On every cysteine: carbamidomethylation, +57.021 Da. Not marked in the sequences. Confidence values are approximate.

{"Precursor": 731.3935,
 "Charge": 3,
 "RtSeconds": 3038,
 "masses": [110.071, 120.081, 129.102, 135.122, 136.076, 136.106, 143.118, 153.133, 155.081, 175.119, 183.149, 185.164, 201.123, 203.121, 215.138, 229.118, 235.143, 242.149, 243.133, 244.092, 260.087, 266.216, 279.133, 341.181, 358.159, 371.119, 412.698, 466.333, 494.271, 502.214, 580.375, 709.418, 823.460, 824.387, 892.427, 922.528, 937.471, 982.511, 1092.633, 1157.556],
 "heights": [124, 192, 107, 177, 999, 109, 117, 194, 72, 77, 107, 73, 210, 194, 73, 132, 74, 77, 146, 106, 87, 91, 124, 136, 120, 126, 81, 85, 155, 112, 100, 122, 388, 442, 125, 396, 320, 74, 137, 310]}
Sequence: VGSHITGGDIYGIVNENSLIK[+6.0201] (high, 99%)
Modifications: a heavy SILAC label on K21 | Molecular formula: C90[13C]6H156N26O32 | Calculated mass: 2191.1580 Da | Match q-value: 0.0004 | Protein: V-type proton ATPase catalytic subunit A (Atp6v1a, P50516) | Precursor neutral mass: 2191.159 Da | Stretches of unproven order: V1-I5, T6-D9, S18-L19
Assignments: 153.133 -> y1+, 266.216 -> y2+, 466.333 -> y4+, 580.375 -> y5+, 709.418 -> y6+, 823.460 -> y7+, 922.528 -> y8+, 1092.633 -> y10+, 494.271 -> b5+, 824.387 -> b9+, 412.698 -> b9++, 937.471 -> b10+, 1157.556 -> b12+, 135.122 -> y1-H2O+, 136.106 -> y1-NH3+, 129.102 -> a2+, 201.123 -> internal-SL, 215.138 -> internal-IT, 229.118 -> internal-DI, 244.092 -> internal-NE, 110.071 -> imm. H, 136.076 -> imm. Y

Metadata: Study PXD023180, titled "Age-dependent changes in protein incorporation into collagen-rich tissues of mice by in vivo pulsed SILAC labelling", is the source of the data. The biological material was derived from Mus musculus. Bone/cartilage: DTT/IAA, 4 M GuHCl, trypsin; plasma and cryomilled skin: urea/SDS extraction, methanol/chloroform precipitation, trypsin; C18 SPE. Nano-LC (50 cm EASY-Spray, 60 min gradient) on Orbitrap Fusion Lumos or Q Exactive HF. Recorded for this sample: treatment: pulsed SILAC heavy lysine diet. The sample was digested using trypsin. How were the ions fragmented? By HCD.